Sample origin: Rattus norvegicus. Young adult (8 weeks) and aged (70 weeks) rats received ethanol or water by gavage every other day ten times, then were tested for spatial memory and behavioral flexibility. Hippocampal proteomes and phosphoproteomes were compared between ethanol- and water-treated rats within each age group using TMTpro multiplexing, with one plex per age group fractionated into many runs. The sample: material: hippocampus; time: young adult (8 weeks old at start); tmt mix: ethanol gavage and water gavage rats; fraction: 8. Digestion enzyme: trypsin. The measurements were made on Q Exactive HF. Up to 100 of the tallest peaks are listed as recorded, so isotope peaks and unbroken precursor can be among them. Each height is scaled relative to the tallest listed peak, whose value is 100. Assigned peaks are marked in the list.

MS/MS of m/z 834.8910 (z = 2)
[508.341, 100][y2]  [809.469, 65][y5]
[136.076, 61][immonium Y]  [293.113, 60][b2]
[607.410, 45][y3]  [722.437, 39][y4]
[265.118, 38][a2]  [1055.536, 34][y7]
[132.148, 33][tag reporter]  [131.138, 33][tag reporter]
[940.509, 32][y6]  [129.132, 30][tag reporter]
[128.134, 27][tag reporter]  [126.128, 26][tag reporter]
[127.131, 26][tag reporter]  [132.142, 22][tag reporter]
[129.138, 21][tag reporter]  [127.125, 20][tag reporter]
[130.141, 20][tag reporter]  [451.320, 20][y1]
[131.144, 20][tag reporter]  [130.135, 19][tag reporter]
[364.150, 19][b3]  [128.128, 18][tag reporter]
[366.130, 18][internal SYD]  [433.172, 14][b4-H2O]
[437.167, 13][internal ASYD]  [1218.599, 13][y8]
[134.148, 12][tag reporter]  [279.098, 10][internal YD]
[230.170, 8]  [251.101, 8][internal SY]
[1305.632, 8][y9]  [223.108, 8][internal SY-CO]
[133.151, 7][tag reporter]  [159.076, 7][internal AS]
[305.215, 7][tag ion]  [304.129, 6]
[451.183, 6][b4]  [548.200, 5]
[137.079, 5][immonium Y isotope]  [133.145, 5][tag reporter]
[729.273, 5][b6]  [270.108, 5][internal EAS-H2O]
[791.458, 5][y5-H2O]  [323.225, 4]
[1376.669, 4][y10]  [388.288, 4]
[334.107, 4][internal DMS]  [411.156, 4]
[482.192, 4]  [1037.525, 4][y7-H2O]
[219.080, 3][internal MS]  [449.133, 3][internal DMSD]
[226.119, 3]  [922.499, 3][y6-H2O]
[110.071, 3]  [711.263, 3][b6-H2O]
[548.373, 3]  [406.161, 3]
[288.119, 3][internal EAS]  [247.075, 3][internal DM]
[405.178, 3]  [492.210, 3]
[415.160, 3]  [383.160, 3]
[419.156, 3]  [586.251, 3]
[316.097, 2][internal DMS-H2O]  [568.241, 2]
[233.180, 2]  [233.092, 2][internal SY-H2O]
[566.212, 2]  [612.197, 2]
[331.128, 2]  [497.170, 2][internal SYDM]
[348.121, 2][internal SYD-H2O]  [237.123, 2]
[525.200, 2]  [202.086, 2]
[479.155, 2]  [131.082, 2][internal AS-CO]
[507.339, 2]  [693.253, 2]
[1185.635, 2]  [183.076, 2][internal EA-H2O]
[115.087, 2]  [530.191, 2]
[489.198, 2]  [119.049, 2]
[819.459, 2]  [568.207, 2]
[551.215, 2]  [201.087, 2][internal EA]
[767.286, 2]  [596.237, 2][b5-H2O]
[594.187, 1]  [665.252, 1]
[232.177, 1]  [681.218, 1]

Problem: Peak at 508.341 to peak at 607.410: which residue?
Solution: Spacing 99.069 -> valine (V), residue mass 99.068.

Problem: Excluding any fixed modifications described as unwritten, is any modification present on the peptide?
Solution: Yes, the peptide has a TMTpro tag on K12.

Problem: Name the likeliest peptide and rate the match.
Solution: YEASYDMSDVGK(+304.21)
ID confidence: near certain

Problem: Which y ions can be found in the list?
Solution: y1, y2, y3, y4, y5, y6, y7, y8, y9 and y10.